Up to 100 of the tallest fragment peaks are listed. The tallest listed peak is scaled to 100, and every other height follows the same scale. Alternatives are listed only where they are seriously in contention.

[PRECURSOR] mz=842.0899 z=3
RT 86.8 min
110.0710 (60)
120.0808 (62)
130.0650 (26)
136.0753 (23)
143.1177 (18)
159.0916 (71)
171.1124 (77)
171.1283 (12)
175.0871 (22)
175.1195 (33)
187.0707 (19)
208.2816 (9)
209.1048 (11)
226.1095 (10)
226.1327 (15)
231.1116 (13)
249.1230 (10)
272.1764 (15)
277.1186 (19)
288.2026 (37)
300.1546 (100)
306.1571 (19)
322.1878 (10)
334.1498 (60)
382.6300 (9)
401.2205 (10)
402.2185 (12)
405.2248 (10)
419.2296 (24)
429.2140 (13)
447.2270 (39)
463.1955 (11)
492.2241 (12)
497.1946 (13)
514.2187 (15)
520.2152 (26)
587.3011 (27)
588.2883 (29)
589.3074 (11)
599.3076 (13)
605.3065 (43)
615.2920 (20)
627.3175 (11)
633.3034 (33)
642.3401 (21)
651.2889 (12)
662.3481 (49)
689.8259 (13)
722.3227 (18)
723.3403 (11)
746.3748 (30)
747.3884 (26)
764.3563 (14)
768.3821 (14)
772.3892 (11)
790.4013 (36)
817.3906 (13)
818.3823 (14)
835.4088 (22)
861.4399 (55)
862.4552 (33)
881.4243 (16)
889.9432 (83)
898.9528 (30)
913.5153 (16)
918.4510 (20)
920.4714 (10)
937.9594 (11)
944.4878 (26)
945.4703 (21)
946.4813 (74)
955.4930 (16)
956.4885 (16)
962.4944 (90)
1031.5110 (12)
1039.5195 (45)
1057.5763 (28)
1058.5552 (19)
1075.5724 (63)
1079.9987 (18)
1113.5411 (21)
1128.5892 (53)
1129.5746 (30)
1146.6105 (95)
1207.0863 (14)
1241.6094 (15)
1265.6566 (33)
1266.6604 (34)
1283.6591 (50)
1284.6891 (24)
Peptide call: LGEFWLGND(-h2o)NIHALTAQGTSELR
Est. probability: 0.80
Ion assignments:
* 110.0710 = imm H
* 120.0808 = imm F
* 143.1177 = a2
* 159.0916 = imm W
* 171.1124 = b2
* 175.1195 = y1
* 187.0707 = int(GE)
* 209.1048 = int(HA)
* 249.1230 = int(EF-CO)
* 277.1186 = int(EF)
* 288.2026 = y2
* 300.1546 = b3
* 322.1878 = int(IHA)
* 419.2296 = a4
* 429.2140 = b4-H2O
* 447.2270 = b4
* 463.1955 = int(EFW)
* 520.2152 = int(GEFW)
* 588.2883 = y5-NH3
* 605.3065 = a5
* 615.2920 = b5-H2O
* 633.3034 = b5
* 642.3401 = y12²⁺
* 662.3481 = y6
* 689.8259 = b12²⁺
* 746.3748 = b6
* 747.3884 = y14-NH3²⁺
* 772.3892 = y7-H2O
* 790.4013 = y7
* 861.4399 = y8
* 881.4243 = y17-NH3²⁺
* 889.9432 = y17²⁺
* 937.9594 = y18-NH3²⁺
* 944.4878 = y9-H2O
* 945.4703 = y9-NH3
* 946.4813 = y18²⁺
* 962.4944 = y9
* 1039.5195 = y19²⁺
* 1057.5763 = y10-H2O
* 1058.5552 = y10-NH3
* 1075.5724 = y10
* 1128.5892 = y11-H2O
* 1129.5746 = y11-NH3
* 1146.6105 = y11
* 1241.6094 = b11
* 1265.6566 = y12-H2O
* 1266.6604 = y12-NH3
* 1283.6591 = y12

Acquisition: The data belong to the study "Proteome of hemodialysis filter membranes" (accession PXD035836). This one is from Homo sapiens. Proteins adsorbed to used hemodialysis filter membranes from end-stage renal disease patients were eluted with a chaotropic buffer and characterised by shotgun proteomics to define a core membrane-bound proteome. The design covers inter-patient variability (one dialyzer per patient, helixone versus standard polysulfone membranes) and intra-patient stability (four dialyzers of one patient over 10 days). Sample details: material: hemodialysis membrane eluate; clinical group: end stage renal disease; treatment: hemodialysis; extract: chaotropic buffer elution; time: day 9; method: Orbitrap Exploris 480 with FAIMS. enzyme=trypsin. Spectra were acquired by HCD fragmentation.